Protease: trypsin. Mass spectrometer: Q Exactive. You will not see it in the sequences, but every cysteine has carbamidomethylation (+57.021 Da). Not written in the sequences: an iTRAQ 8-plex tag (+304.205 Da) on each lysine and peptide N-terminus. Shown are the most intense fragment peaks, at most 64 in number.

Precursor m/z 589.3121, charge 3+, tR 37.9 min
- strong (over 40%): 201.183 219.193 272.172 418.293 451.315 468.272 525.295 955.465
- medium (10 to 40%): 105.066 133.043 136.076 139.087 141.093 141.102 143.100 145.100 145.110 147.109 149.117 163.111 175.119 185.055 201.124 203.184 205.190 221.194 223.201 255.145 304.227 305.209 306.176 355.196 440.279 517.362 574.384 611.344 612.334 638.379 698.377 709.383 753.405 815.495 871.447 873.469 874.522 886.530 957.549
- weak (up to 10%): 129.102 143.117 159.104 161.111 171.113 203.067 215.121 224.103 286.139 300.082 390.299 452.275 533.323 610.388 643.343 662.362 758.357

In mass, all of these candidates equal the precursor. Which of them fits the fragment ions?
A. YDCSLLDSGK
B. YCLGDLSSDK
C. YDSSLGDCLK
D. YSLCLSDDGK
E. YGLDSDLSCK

YGLDSDLSCK, candidate E. Per candidate, the matched b and y ions number 2 for A, 2 for B, 2 for C, 2 for D and 9 for E.

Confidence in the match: confident
Peak labels: 451.315 (y1); 955.465 (b6); 468.272 (b1); 525.295 (b2); 698.377 (y3); 611.344 (y2); 305.209 (whole tag); 753.405 (b4); 638.379 (b3); 133.043 (immonium C(cam)); 440.279 (a1); 136.076 (immonium Y); 306.176 (y2++); 610.388 (a3); 286.139 (int. GLD)